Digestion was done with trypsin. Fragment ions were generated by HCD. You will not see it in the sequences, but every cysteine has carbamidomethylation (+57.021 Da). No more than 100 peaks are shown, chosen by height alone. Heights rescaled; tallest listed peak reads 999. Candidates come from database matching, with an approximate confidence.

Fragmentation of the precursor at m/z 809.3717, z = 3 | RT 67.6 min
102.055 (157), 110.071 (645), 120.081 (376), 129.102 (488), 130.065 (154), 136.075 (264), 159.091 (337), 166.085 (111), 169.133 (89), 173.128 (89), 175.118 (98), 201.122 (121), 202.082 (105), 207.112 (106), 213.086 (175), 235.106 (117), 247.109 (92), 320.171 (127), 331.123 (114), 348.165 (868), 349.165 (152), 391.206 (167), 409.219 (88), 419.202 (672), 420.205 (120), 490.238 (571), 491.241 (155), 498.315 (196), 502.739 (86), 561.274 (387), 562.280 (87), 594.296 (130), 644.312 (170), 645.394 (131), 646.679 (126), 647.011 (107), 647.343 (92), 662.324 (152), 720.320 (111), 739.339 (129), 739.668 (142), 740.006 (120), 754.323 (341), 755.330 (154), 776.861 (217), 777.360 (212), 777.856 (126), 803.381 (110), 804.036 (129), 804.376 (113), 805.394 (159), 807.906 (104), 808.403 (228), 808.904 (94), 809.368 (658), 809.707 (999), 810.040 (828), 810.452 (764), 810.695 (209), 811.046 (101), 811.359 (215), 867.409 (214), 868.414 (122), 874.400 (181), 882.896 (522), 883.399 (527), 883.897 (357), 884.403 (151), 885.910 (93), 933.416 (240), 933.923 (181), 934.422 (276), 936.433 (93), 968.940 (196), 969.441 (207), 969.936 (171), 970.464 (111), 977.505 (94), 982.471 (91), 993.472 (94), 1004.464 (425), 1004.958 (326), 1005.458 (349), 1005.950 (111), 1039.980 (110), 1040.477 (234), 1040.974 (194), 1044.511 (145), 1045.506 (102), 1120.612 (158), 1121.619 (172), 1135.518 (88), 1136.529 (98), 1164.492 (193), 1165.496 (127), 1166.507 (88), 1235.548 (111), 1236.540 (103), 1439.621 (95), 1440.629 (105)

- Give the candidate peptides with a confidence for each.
  (pyro)-QVHAAATPDLGFACHLCGQSFR
Match probability: 99%

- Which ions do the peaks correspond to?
  110.071 imm H; 120.081 imm F; 175.118 y1+; 207.112 int. SF-CO; 213.086 int. PD; 235.106 int. SF; 320.171 a3+; 348.165 b3+; 349.165 b3+ M+1; 391.206 y3-H2O+; 409.219 y3+; 419.202 b4+; 420.205 b4+ M+1; 490.238 b5+; 491.241 b5+ M+1; 502.739 y8++; 561.274 b6+; 562.280 b6+ M+1; 594.296 y5+; 644.312 b7-H2O+; 662.324 b7+; 720.320 y12++; 739.339 y20+++; 739.668 y20+++ M+1; 740.006 y20+++ M+2; 754.323 y6+; 755.330 y6+ M+1; 776.861 y13++; 777.360 y13++ M+1; 777.856 y13++ M+2; 803.381 p-H2O+++; 809.368 p+++; 809.707 p+++ M+1; 810.040 p+++ M+2; 867.409 y7+; 868.414 y7+ M+1; 874.400 b9+; 882.896 y15++; 883.399 y15++ M+1; 883.897 y15++ M+2; 884.403 y15++ M+3; 933.416 y16++; 933.923 y16++ M+1; 934.422 y16++ M+2; 968.940 y17++; 969.441 y17++ M+1; 969.936 y17++ M+2; 970.464 b10-NH3+; 1004.464 y8+; 1005.458 y8+ M+1; 1039.980 y19++; 1040.477 y19++ M+1; 1040.974 y19++ M+2; 1044.511 b11+; 1045.506 b11+ M+1; 1164.492 y9+; 1165.496 y9+ M+1; 1166.507 y9+ M+2; 1235.548 y10+; 1439.621 y12+; 1440.629 y12+ M+1